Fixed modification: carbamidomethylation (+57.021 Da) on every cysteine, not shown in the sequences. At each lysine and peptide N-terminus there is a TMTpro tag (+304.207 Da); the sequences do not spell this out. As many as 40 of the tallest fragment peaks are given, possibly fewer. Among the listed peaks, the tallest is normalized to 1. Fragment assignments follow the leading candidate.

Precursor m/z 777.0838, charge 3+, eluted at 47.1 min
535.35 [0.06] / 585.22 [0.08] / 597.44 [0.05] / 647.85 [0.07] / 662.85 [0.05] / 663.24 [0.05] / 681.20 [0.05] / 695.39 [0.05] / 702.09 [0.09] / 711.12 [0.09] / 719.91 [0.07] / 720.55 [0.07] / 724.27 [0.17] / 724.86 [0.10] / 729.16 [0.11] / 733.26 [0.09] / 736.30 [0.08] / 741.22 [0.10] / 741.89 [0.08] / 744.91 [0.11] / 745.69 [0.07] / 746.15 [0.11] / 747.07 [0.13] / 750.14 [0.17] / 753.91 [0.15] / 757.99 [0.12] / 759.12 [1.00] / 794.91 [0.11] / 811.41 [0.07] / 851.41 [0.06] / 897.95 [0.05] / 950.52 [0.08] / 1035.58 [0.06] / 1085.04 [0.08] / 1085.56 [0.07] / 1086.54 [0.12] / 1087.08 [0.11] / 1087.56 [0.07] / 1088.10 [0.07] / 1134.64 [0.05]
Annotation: y6 at 1035.58; y10++ at 897.95; b2 +DD at 535.35; b5++ +KPE at 597.44; b6++ +T at 647.85; b8++ +PD at 753.91; b9++ +D at 811.41; b3-NH3 at 950.52; b8-H2O++ at 744.91
Candidate sequences: {"DDKPETPDDEQK": 0.90}
Molecular formula: C81[13C]21H164N18[15N]6O36; Calculated monoisotopic mass: 2328.2267 Da; Mass error: +1.2 ppm; Intensity explained: 16%; Protein: Putative membrane protein (KY5_4599c, A0A291QDQ0); Location: 91-102; Observed mass: 2328.230 Da; Residues the ladder does not order: D1-D2, K3-E5, P7-D8, E10-K12

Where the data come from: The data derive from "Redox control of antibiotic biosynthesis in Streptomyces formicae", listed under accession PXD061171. Sample from Streptomyces formicae. Sample details: material: whole-cell biomass; medium: SFM agar; time: 5 days growth. Protease: trypsin. Instrument = Orbitrap Eclipse; fragmentation = CID. MS2 resolution: low (0.5 m/z tolerance).